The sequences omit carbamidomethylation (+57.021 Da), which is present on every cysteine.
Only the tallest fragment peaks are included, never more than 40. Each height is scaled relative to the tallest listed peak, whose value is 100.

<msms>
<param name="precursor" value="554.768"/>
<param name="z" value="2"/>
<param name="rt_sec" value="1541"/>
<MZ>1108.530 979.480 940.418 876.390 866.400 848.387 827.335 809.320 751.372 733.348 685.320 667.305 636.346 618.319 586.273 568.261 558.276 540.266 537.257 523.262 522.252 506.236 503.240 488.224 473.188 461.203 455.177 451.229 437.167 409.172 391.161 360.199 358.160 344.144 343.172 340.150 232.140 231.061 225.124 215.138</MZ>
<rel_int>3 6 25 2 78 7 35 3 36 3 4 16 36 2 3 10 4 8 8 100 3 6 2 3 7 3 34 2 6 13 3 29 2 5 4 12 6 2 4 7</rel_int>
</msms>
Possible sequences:
  ELDDLYQGR | 99%
Modified residues: none
Monoisotopic mass: 1107.5197 Da
Share of listed intensity explained: 74%
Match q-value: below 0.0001
From protein: Alanine dehydrogenase (CCNA_03689, A0A0H3CC84)
Taxon: Caulobacter vibrioides
Observed mass: 1107.521 Da
Order not shown by the fragments: G8-R9
Ions assigned: y2 at 232.14 | y3 at 360.20 | y4 at 523.26 | y5 at 636.35 | y6 at 751.37 | y7 at 866.40 | y8 at 979.48 | b3 at 358.16 | b4 at 473.19 | b5 at 586.27 | y3-NH3 at 343.17 | y4-NH3 at 506.24 | y7-H2O at 848.39 | b2-H2O at 225.12 | b3-H2O at 340.15 | b4-H2O at 455.18 | b5-H2O at 568.26 | a2 at 215.14 | a5 at 558.28 | parent at 1108.53 | int. DD at 231.06 | int. LDD at 344.14
Apparently also in the isolation window: AVICESFER/2 at m/z 555.77, with y3 at 451.23 | y5 at 667.31 | y6 at 827.34 | y7 at 940.42

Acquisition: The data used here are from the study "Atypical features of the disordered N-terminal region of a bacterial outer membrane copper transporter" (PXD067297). The sample material stems from Caulobacter vibrioides NA1000. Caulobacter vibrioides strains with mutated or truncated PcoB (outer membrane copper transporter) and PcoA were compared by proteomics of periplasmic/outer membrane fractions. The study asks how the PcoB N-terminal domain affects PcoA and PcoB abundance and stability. Experimental condition: strain: NA1000; medium: PYE. Digestion of the proteins employed trypsin. Instrument of acquisition: timsTOF Pro.